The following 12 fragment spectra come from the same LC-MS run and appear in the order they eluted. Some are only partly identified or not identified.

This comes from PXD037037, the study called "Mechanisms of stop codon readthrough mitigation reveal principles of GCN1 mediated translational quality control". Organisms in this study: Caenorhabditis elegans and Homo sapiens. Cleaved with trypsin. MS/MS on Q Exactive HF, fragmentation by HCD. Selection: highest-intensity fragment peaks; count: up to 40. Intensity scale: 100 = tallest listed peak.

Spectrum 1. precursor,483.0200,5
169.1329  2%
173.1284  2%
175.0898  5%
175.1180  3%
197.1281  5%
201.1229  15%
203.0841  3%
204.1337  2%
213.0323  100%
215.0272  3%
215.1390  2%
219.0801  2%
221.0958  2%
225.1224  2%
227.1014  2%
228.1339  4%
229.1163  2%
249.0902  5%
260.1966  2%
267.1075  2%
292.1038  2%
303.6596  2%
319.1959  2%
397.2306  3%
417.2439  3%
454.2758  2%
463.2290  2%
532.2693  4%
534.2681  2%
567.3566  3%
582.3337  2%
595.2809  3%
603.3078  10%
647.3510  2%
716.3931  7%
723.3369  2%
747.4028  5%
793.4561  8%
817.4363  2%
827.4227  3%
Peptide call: LNHWM[Oxidation]QEVDTYC[Carbamidomethyl]TNDNIIK picked at isotope +1
Confidence in the match: 50%
Matched peaks:
* 228.1339 = b2
* 260.1966 = y2
* 716.3931 = y6
* 817.4363 = y7

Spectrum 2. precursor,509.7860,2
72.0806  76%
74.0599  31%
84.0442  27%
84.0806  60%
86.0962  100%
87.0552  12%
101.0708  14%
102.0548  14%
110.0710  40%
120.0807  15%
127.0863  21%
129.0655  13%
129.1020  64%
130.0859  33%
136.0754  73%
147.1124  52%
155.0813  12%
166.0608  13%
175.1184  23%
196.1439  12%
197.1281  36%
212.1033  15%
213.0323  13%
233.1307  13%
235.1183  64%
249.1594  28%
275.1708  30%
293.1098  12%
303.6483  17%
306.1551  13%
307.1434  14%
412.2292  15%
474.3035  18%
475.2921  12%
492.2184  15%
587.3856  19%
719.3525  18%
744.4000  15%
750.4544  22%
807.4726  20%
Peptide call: NPGYIK[Carboxymethyl]LR
Confidence in the match: 75%
Matched peaks:
* 86.0962 = imm. L/I
* 87.0552 = a1
* 136.0754 = imm. Y
* 175.1184 = y1
* 212.1033 = b2
* 474.3035 = y3
* 587.3856 = y4
* 750.4544 = y5
* 807.4726 = y6

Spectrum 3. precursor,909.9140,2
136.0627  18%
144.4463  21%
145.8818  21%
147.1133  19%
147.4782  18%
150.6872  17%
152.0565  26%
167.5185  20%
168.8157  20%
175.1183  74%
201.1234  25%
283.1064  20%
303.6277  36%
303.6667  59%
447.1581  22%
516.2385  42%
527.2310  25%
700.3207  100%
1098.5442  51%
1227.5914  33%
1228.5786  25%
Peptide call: GM[Oxidation]ADSLESTPLPSPEDR picked at isotope +1
Confidence in the match: 90%
Modifications: oxidation on M2; Calculated mass: 1816.8149 Da; Share of listed intensity explained: 47%; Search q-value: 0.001; Protein match: Coiled-coil domain-containing protein 77 (CCDC77, Q9BR77)
Matched peaks:
* 175.1183 = y1
* 201.1234 = internal SL
* 516.2385 = y4
* 700.3207 = y6
* 1098.5442 = y10
* 1227.5914 = y11

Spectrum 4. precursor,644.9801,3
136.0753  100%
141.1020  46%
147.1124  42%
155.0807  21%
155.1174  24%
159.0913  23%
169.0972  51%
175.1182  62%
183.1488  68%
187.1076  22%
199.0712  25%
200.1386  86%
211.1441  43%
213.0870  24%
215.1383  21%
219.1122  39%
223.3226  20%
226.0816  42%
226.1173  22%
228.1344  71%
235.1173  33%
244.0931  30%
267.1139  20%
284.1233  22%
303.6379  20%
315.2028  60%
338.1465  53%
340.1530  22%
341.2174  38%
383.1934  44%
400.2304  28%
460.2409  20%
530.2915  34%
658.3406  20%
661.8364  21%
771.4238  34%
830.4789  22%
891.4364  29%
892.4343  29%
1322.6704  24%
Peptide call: GDVPILTTEDDM[Oxidation]VSQPAK picked at isotope +1
Confidence in the match: 60%
Matched peaks:
* 147.1124 = y1
* 200.1386 = y2-H2O
* 315.2028 = y3
* 530.2915 = y5
* 891.4364 = y8
* 892.4343 = y8 M+1

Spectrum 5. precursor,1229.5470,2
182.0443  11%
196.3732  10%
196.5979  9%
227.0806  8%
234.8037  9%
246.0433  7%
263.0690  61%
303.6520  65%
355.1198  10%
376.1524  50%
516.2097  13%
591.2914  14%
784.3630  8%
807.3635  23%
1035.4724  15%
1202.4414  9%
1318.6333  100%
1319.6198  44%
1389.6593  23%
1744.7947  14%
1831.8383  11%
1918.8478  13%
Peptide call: DM[Oxidation]LYSAQDQAPSVEVTDEDTVK picked at isotope +1
Confidence in the match: 90%
Modifications: oxidation on M2; Calculated mass: 2456.0901 Da; Share of listed intensity explained: 59%; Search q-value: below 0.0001; Protein match: Solute carrier family 53 member 1 (XPR1, Q9UBH6)
Matched peaks:
* 263.0690 = b2
* 376.1524 = b3
* 591.2914 = y5
* 807.3635 = y7
* 1035.4724 = y9
* 1318.6333 = y12
* 1389.6593 = y13
* 1831.8383 = y17
* 1918.8478 = y18

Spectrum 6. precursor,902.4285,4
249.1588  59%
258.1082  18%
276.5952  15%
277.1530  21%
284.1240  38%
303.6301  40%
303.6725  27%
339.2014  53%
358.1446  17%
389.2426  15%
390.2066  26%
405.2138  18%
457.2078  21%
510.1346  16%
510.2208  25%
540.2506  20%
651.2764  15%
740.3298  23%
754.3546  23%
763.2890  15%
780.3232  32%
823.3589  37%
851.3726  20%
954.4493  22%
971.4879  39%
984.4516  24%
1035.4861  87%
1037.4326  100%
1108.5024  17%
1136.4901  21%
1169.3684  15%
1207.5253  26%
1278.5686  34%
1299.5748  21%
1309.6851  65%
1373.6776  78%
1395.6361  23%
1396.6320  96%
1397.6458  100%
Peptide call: HQQEQEAEGVAAPADPEMVTLPLQPSSTM[Oxidation]GQVGR picked at isotope +2
Confidence in the match: 90%
Modifications: oxidation on M29; Calculated mass: 3603.6934 Da; Share of listed intensity explained: 52%; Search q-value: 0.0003; Protein match: Bcl-2 homologous antagonist/killer (BAK1, Q16611)
Matched peaks:
* 258.1082 = internal AEG
* 284.1240 = internal PAD
* 339.2014 = internal PLQ
* 457.2078 = internal PEMV
* 510.2208 = internal PADPE
* 651.2764 = b5
* 763.2890 = b6-NH3
* 780.3232 = b6
* 851.3726 = b7
* 971.4879 = y10-CH4SO
* 1035.4861 = y10
* 1037.4326 = b9
* 1108.5024 = a10
* 1136.4901 = b10
* 1207.5253 = b11
* 1278.5686 = b12
* 1309.6851 = y13-CH4SO
* 1373.6776 = y13

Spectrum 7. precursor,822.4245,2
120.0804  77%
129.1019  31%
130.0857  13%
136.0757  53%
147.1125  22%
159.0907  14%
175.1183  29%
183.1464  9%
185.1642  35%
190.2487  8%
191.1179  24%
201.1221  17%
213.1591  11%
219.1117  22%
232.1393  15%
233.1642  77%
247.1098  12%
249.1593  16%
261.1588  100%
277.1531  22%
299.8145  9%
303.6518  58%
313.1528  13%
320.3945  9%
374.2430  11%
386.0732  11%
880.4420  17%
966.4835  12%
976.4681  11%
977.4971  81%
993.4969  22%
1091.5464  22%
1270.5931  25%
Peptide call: LFIYNP[Oxidation]TTGEFLGR
Confidence in the match: 45%
Matched peaks:
* 120.0804 = imm. F
* 136.0757 = imm. Y
* 175.1183 = y1
* 232.1393 = y2
* 233.1642 = a2
* 249.1593 = internal IY-CO
* 261.1588 = b2
* 277.1531 = internal IY
* 374.2430 = b3
* 880.4420 = y8
* 966.4835 = b8
* 976.4681 = y9-NH3
* 993.4969 = y9
* 1270.5931 = y11

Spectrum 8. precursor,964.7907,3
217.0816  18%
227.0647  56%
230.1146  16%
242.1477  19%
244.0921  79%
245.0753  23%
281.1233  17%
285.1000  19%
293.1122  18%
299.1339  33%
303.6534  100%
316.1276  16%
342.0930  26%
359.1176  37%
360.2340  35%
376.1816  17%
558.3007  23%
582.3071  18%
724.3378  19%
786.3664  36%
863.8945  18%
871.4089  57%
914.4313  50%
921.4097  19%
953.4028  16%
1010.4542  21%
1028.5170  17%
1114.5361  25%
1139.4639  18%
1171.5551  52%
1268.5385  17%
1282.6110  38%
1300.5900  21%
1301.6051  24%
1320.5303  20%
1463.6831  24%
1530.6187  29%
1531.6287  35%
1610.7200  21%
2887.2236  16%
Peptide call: M[Oxidation]HPALSAFPSNIFYEGSLQN[Ammonia-loss]GVTAADR
Confidence in the match: 35%
Matched peaks:
* 281.1233 = internal PSN-H2O
* 285.1000 = b2
* 299.1339 = internal PSN
* 724.3378 = b7
* 786.3664 = y8
* 871.4089 = b8
* 914.4313 = y9
* 1114.5361 = y11
* 1171.5551 = y12
* 1282.6110 = b12
* 1300.5900 = y13
* 1463.6831 = y14
* 1610.7200 = y15

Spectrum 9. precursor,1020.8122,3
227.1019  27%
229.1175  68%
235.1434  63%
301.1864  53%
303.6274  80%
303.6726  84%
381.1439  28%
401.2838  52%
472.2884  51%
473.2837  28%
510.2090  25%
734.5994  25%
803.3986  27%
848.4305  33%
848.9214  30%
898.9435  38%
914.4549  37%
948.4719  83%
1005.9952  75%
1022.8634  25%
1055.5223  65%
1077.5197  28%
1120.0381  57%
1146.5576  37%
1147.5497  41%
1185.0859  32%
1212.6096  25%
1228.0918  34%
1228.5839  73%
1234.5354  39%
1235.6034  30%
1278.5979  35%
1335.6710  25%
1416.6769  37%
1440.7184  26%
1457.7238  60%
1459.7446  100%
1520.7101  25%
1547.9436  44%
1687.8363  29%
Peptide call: VEFETSEEVDVTPTFDTM[Dioxidation]GLREDLLR
Confidence in the match: 35%
Matched peaks:
* 229.1175 = b2
* 401.2838 = y3
* 848.4305 = y14^2
* 898.9435 = y15^2
* 948.4719 = y16^2
* 1005.9952 = y17^2
* 1055.5223 = y18^2
* 1120.0381 = y19^2
* 1228.0918 = y21^2
* 1228.5839 = y21^2 M+1
* 1278.5979 = y22^2
* 1416.6769 = y24^2

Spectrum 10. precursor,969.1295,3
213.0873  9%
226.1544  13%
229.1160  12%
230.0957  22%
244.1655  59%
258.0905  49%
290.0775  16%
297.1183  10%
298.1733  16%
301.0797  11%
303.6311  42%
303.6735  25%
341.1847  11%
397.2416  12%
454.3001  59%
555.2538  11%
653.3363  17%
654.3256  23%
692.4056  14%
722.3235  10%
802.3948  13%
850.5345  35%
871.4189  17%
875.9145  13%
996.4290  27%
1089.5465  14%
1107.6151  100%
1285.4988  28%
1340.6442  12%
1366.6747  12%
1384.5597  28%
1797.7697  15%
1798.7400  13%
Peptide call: YC[Carbamidomethyl]LREC[Carbamidomethyl]IC[Carbamidomethyl]EVEGQ[Deamidated]VPC[Carbamidomethyl]PSLVPLPK picked at isotope +1
Confidence in the match: 45%
Not ruled out: YC[Carbamidomethyl]LREC[Carbamidomethyl]IC[Carbamidomethyl]EVEGQVPC[Carbamidomethyl]PSLVPLPK picked at isotope +2 (15%)
The extra dalton could be deamidation or an isotope peak.
Matched peaks (best match):
* 226.1544 = y2-H2O
* 244.1655 = y2
* 298.1733 = internal PSL
* 397.2416 = internal PSLV
* 454.3001 = y4
* 555.2538 = internal PC[Carbamidomethyl]PSL
* 654.3256 = internal PC[Carbamidomethyl]PSLV
* 722.3235 = b5
* 850.5345 = y8
* 1107.6151 = y10
* 1797.7697 = b14

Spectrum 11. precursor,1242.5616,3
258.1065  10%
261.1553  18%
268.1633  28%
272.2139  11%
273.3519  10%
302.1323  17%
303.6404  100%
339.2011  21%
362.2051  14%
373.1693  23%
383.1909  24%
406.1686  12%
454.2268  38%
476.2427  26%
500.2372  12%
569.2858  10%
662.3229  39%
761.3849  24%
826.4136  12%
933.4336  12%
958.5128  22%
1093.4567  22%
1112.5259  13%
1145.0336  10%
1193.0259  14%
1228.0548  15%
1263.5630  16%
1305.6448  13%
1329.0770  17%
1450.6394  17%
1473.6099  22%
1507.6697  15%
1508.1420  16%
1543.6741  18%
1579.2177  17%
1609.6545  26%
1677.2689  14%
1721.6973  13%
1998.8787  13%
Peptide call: ASVDPVAADLEMAAGLTDIFQHDTYC[Carbamidomethyl]GDVWNTNK picked at isotope +1
Confidence in the match: 35%
Not ruled out: ASVDPVAADLEMAAGLTDIFQ[Deamidated]HDTYC[Carbamidomethyl]GDVWNTNK (20%)
The extra dalton could be deamidation or an isotope peak.
Matched peaks (best match):
* 258.1065 = internal AAD
* 261.1553 = y2
* 268.1633 = internal PVA
* 302.1323 = internal SVD
* 339.2011 = internal PVAA
* 362.2051 = y3
* 373.1693 = b4
* 383.1909 = internal DPVA
* 454.2268 = internal PVAAD
* 476.2427 = y4
* 569.2858 = b6
* 662.3229 = y5
* 761.3849 = y6
* 933.4336 = y8
* 1093.4567 = y9
* 1228.0548 = y21^2
* 1263.5630 = y22^2
* 1329.0770 = y23^2
* 1473.6099 = b28-H2O^2
* 1507.6697 = y26^2
* 1609.6545 = y13

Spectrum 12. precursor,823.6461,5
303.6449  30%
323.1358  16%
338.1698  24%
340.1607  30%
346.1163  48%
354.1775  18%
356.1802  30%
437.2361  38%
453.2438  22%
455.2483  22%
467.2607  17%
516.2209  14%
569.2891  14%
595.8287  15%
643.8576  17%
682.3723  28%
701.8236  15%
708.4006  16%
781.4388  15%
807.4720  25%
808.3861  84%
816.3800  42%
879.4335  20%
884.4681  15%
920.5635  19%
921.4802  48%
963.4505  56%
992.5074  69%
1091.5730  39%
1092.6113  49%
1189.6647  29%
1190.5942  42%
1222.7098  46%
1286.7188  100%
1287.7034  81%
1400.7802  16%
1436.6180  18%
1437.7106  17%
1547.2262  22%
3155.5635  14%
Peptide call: GVDHLTNAIAVC[Carbamidomethyl]GQPQQLLQVLQQTLPPPVFQM[Oxidation]LLTK picked at isotope +2
Confidence in the match: 55%
Matched peaks:
* 346.1163 = internal C[Carbamidomethyl]GQ
* 354.1775 = internal QPQ
* 467.2607 = internal PQQL
* 643.8576 = y11^2
* 708.4006 = internal PQQLLQ
* 808.3861 = b8
* 921.4802 = b9
* 992.5074 = b10
* 1091.5730 = b11
* 1092.6113 = y9
* 1189.6647 = y10
* 1222.7098 = y11-CH4SO
* 1286.7188 = y11